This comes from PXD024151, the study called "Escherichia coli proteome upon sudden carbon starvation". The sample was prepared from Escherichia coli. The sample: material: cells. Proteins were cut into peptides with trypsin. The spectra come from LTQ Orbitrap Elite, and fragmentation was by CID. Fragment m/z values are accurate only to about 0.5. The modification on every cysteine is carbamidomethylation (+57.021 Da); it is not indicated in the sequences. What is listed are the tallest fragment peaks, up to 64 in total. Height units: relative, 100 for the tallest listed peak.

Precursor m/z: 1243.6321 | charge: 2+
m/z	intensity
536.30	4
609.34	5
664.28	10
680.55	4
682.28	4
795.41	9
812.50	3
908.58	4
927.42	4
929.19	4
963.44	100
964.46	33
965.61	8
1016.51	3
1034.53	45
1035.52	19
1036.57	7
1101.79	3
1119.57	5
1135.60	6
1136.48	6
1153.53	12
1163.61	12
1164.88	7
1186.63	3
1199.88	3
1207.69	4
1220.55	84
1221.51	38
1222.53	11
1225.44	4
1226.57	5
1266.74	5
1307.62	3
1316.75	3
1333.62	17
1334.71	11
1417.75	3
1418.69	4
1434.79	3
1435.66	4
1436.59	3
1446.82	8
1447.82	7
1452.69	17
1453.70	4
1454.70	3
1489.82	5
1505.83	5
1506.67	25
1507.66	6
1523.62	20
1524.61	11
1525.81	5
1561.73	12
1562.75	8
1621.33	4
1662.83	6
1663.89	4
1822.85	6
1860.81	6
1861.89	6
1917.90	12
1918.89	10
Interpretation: NVQLNGPTTDIIGEAPAMQDVFR [very strong, 99%]
Mods: none | Elemental formula: C107H172N30O36S | Calculated mass: 2485.2271 Da | Matched intensity: 84% | Cleavages seen: 14 of 22
What each peak is:
536.30  y4
664.28  y5 +Q
795.41  y6 +M
963.44  y8 +PA
1034.53  y9 +A
1163.61  y10 +E
1220.55  y11 +G
1333.62  y12 +I
1446.82  y13 +I
1561.73  y14 +D
1662.83  y15 +T
1860.81  y17 +PT
1917.90  y18 +G
1186.63  y22^2
1153.53  b11
1266.74  b12 +I
1452.69  b14 +GE
1523.62  b15 +A
1822.85  b18 +PAM
609.34  b6-17
1135.60  b11-18
1136.48  b11-17
1434.79  b14-18
1435.66  b14-17
1505.83  b15-18
1506.67  b15-17
964.46  y8+i
1035.52  y9+i
1221.51  y11+i
1334.71  y12+i
1436.59  b14-17+i
1447.82  y13+i
1453.70  b14+i
1507.66  b15-17+i
1524.61  b15+i
1562.75  y14+i
1861.89  y17+i
1918.89  y18+i